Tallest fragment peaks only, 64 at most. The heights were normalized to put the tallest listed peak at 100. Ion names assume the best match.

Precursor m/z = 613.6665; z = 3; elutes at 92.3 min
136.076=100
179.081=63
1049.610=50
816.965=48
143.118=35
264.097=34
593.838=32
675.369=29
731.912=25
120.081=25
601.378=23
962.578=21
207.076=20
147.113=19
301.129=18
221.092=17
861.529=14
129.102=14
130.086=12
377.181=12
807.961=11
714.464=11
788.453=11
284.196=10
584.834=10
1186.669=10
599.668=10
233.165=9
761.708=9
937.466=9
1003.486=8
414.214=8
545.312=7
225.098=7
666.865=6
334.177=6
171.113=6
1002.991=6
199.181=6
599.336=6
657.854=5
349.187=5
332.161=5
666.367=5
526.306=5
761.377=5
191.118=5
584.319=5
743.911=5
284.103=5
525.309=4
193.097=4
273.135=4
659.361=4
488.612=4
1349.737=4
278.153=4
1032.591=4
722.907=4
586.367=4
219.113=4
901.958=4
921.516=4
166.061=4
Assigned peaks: y1 +K = 147.113, y6 = 601.378, y7 +I = 714.464, y8 +F = 861.529, y9 +T = 962.578, y10 +S = 1049.610, y10²⁺ = 525.309, y11 +H = 1186.669, y11²⁺ = 593.838, y12 +Y = 1349.737, y12²⁺ = 675.369, y13²⁺ +L = 731.912, y14²⁺ +L = 788.453, y15²⁺ +G = 816.965, b1 +[+43.0058]-Y = 207.076, b2 +G = 264.097, b3 +L = 377.181, y1-H2O = 129.102, y1-NH3 = 130.086, y10-NH3 = 1032.591, y11-H2O²⁺ = 584.834, y12-H2O²⁺ = 666.367, y13-H2O²⁺ = 722.907, y15-H2O²⁺ = 807.961, a1 = 179.081, a3 = 349.187, int(GL-CO) = 143.118, int(GL) = 171.113, int(HS) = 225.098, int(YH-CO) = 273.135, int(GLL) = 284.196, int(YH) = 301.129, int(LYH) = 414.214, imm. F = 120.081, imm. Y = 136.076, y12-H2O²⁺ iso1 = 666.865
Candidate peptides:
1) [+43.0058]-YGLLYHSTFIGRAGLK (85%)
2) something unlisted (15%)
Formula: C86H131N23O22 | Error: -3.4 ppm | Backbone bonds with an ion: 11 of 15 | Source protein: Nucleolar protein 56 (LOC113494788, A0A7E5VL44) | Organism: Trichoplusia ni

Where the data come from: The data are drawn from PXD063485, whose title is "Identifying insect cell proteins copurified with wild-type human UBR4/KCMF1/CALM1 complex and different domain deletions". Organism(s): Trichoplusia ni. Cleavage enzyme: trypsin. Fragmentation was carried out by HCD, with Orbitrap Exploris 480 as the instrument.